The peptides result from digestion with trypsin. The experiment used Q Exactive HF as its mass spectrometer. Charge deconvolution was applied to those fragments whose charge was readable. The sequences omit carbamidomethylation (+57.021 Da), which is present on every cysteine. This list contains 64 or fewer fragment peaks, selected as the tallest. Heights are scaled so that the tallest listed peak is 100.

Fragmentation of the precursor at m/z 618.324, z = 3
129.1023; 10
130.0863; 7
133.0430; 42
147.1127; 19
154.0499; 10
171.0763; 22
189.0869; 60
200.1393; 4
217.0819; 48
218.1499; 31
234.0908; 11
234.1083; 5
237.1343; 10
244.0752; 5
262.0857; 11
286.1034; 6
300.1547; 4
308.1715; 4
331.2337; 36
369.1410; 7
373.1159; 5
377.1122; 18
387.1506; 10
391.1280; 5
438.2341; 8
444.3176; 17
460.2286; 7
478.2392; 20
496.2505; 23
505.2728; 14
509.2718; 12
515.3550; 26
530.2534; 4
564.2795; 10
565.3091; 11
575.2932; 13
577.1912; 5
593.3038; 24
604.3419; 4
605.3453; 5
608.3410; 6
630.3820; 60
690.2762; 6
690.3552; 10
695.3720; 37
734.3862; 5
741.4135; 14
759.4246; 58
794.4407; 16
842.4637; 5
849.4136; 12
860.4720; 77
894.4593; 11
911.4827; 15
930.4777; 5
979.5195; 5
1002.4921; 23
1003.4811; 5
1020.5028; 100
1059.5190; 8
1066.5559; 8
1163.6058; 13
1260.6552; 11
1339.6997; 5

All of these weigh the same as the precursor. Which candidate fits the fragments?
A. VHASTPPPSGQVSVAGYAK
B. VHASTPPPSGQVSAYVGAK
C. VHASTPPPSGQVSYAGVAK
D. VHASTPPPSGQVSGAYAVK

A
b and y ions with a match: 17 for A, 15 for B, 15 for C and 14 for D.

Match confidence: confident
Peak labels: y1-H2O = 129.1023 | y1-NH3 = 130.0863 | y1 = 147.1127 | y2-H2O = 200.1393 | y2 = 218.1499 | b2 = 237.1343 | b3 = 308.1715 | y4 = 438.2341 | b5-H2O = 478.2392 | b5 = 496.2505 | y5 = 509.2718 | PPPSGQ internal = 564.2795 | a6 = 565.3091 | b6-H2O = 575.2932 | b6 = 593.3038 | y6 = 608.3410 | b7 = 690.3552 | y7 = 695.3720 | y8 = 794.4407 | y10 = 979.5195 | b11 = 1059.5190 | y11 = 1066.5559 | y12 = 1163.6058 | y13 = 1260.6552 | y14-H2O = 1339.6997